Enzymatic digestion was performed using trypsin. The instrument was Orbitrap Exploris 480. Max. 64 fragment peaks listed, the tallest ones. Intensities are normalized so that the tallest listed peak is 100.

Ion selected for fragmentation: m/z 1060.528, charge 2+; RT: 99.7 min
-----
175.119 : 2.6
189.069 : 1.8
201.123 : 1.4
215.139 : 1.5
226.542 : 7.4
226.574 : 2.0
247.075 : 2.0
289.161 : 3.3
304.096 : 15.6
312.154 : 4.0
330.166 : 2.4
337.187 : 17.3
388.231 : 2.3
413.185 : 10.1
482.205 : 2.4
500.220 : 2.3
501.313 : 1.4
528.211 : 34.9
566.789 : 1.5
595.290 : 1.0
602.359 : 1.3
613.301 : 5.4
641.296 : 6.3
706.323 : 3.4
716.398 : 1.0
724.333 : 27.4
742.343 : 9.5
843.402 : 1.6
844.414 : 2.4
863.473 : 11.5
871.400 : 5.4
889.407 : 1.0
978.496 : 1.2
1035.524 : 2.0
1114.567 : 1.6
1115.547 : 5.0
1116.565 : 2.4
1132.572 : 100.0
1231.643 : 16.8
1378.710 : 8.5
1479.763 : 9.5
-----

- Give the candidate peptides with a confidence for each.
  (-17.03)-QLGMDITFVPGDFNTLVNR
Estimated probability: 99%

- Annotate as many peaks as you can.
  * 175.12 = y1
* 189.07 = int(GM)
* 215.14 = int(IT)
* 247.08 = int(MD)
* 289.16 = y2
* 304.10 = int(GMD)
* 312.15 = int(DIT-H2O)
* 330.17 = int(DIT)
* 388.23 = y3
* 413.19 = b4
* 500.22 = a5
* 501.31 = y4
* 528.21 = b5
* 566.79 = y10++
* 602.36 = y5
* 613.30 = a6
* 641.30 = b6
* 716.40 = y6
* 724.33 = b7-H2O
* 742.34 = b7
* 863.47 = y7
* 871.40 = b8-H2O
* 889.41 = b8
* 978.50 = y8
* 1035.52 = y9
* 1114.57 = y10-H2O
* 1115.55 = y10-NH3
* 1132.57 = y10
* 1231.64 = y11
* 1378.71 = y12
* 1479.76 = y13

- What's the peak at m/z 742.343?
  Peak at m/z 742.343, assigned b7: the first 7 residues (QLGMDIT), charge 1+.

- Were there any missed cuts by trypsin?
  Zero missed sites.

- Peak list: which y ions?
  y1, y2, y3, y4, y5, y6, y7, y8, y9, y10, y11, y12 and y13.